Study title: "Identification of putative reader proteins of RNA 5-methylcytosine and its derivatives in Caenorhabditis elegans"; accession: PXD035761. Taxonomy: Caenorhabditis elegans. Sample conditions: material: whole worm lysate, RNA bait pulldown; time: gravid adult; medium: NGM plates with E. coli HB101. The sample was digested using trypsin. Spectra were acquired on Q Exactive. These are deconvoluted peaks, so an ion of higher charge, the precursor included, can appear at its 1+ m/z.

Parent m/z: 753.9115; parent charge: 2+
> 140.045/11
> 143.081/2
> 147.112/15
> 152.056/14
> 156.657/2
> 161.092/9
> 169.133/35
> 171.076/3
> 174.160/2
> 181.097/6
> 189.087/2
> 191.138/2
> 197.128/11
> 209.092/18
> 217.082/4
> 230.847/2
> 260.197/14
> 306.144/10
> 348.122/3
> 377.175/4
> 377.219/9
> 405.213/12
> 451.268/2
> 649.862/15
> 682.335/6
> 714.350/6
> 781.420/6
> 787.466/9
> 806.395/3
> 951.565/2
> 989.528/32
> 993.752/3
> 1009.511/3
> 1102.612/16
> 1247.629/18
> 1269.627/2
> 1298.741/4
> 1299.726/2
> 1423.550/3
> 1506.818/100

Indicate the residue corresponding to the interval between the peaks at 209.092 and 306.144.
The distance between the peaks is 97.052, which fits the residue mass of proline (P), 97.053.

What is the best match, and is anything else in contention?
1. [Gln->pyro-Glu]-QPPVLSDERIELK | 99%

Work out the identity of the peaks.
{"y1": 147.112, "y2": 260.197, "y6": 787.466, "y8": 989.528, "y9": 1102.612, "y11": 1298.741, "b2": 209.092, "b3": 306.144, "b4": 405.213, "b11": 1247.629, "a2": 181.097, "a4": 377.219, "prec": 1506.818, "int. PV-CO": 169.133, "int. PV": 197.128}

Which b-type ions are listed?
b2, b3, b4 and b11.